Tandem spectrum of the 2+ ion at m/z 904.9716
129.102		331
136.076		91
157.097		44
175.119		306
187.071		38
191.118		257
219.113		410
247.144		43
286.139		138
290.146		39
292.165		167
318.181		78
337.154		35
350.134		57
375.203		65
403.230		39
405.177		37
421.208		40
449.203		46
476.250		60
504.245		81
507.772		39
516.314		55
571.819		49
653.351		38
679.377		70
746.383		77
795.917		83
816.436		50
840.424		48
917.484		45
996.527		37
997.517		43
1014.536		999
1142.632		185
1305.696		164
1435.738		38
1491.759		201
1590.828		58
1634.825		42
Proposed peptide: AFVGEYKPTHYLLDR [secure]
Mass error: +1.6 ppm; Share of listed intensity explained: 97%; Species: Acetivibrio thermocellus; Order taken from the database: A1-F2
Marked peaks: 1014.536 y8, 219.113 b2, 129.102 int(VG-CO), 175.119 y1, 191.118 a2, 1491.759 y12, 1142.632 y9, 292.165 int(YK), 1305.696 y10, 286.139 int(VGE), 136.076 immonium Y, 795.917 y13^2+, 504.245 b5, 318.181 b3, 746.383 y12^2+, 679.377 y5, 375.203 b4, 476.250 a5, 1590.828 y13, 350.134 int(GEY), 516.314 y4, 816.436 y6, 571.819 y9^2+, 449.203 int(VGEY), 917.484 y7, 157.097 int(VG), 247.144 int(FV), 997.517 y8-NH3, 1634.825 b14, 421.208 int(EYK), 290.146 y2, 403.230 y3, 507.772 y8^2+, 187.071 int(GE), 653.351 y10^2+, 996.527 y8-H2O

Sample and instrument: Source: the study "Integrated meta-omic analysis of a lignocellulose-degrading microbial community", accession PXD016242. Digested with trypsin. MS2 spectra: HCD, acquired on Q Exactive.